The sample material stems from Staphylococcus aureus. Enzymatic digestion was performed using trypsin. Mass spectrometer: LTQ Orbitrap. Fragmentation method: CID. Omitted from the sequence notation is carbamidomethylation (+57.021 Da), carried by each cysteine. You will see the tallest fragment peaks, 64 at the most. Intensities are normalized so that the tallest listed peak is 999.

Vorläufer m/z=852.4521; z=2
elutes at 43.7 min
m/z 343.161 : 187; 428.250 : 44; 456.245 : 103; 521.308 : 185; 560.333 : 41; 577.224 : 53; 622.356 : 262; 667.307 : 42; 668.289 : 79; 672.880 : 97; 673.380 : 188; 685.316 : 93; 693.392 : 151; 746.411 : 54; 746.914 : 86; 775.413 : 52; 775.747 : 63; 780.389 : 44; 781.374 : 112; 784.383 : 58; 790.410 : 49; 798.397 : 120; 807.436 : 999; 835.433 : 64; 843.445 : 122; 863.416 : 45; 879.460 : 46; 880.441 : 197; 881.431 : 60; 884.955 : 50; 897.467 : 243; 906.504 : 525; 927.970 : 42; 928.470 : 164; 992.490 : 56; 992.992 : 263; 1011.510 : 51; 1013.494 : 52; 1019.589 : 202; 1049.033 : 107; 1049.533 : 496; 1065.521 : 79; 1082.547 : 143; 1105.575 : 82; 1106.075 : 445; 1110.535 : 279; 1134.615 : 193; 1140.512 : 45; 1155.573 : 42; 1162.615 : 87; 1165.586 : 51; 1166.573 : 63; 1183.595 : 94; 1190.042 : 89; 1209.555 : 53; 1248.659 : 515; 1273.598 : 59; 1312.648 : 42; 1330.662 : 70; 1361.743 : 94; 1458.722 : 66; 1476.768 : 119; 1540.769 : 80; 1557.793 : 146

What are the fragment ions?
521.31 y4; 622.36 y5; 693.39 y6; 807.44 y7; 906.50 y8; 1019.59 y9; 1134.62 y10; 1248.66 y11; 1361.74 y12; 1476.77 y13; 343.16 b3; 456.25 b4; 685.32 b6; 798.40 b7; 897.47 b8; 1011.51 b9; 1082.55 b10; 1183.60 b11; 1330.66 b12; 1458.72 b13; 1557.79 b14; 790.41 y7-NH3; 667.31 b6-H2O; 668.29 b6-NH3; 780.39 b7-H2O; 781.37 b7-NH3; 879.46 b8-H2O; 880.44 b8-NH3; 1065.52 b10-NH3; 1165.59 b11-H2O; 1166.57 b11-NH3; 1312.65 b12-H2O; 1540.77 b14-NH3; 428.25 a4; 843.45 p-H2O²⁺

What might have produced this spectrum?
INDINDLVNATFQVK
Estimated confidence: 99%

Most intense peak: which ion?
m/z 807.436 is assigned as y7, that is, the last 7 residues (NATFQVK), charge 1+.

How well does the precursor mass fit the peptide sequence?
The theoretical m/z is 852.4518, which gives an error of +0.4 ppm.

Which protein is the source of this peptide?
HTH-type transcriptional regulator SarR (sarR, Q7A2M3), residues 4 to 18.